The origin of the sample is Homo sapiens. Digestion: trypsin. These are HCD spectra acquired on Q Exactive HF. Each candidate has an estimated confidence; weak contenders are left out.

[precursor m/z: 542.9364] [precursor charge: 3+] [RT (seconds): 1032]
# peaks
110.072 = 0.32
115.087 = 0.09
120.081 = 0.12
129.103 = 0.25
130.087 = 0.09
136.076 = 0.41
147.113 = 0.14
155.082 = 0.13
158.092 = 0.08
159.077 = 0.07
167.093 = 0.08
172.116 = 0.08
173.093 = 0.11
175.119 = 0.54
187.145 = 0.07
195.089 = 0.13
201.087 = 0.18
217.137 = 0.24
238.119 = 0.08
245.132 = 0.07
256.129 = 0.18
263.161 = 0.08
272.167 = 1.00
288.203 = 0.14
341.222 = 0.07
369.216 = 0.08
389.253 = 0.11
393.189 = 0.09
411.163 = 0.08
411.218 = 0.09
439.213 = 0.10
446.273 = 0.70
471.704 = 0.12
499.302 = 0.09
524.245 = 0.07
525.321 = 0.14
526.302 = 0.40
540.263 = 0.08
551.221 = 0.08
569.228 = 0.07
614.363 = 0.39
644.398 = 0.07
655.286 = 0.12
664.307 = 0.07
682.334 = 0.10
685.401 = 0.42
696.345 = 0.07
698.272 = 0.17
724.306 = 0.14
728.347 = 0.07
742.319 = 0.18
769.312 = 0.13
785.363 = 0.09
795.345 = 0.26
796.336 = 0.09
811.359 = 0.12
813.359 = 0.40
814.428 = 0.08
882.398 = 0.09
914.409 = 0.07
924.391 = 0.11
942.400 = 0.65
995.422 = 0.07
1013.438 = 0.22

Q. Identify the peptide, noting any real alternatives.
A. MIGHTDSAEAAPGTIR - very strong, 99%

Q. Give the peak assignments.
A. 110.072 [immonium H], 155.082 [int(PG)], 158.092 [y1-NH3], 159.077 [int(SA)], 167.093 [int(GH-CO)], 173.093 [int(AE-CO)], 175.119 [y1], 195.089 [int(GH)], 201.087 [int(AE)], 217.137 [a2], 238.119 [int(PGT-H2O)], 245.132 [b2], 256.129 [int(PGT)], 263.161 [y5-H2O++], 272.167 [y5++], 288.203 [y2], 369.216 [int(PGTI)], 389.253 [y3], 411.163 [int(GHTD)], 411.218 [a4], 439.213 [b4], 446.273 [y4], 471.704 [b9++], 526.302 [y5-NH3], 540.263 [b5], 614.363 [y6], 655.286 [b6], 685.401 [y7], 724.306 [b7-H2O], 742.319 [b7], 785.363 [a8], 795.345 [b8-H2O], 813.359 [b8], 914.409 [a9], 924.391 [b9-H2O], 942.400 [b9], 995.422 [b10-H2O], 1013.438 [b10]

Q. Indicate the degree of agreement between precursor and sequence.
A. Computed m/z 542.9350, giving +2.6 ppm error.

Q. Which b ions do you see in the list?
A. b2, b4, b5, b6, b7, b8, b9 and b10.

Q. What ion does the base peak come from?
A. m/z 272.167 represents y5++, namely the last 5 residues (PGTIR), charge 2+.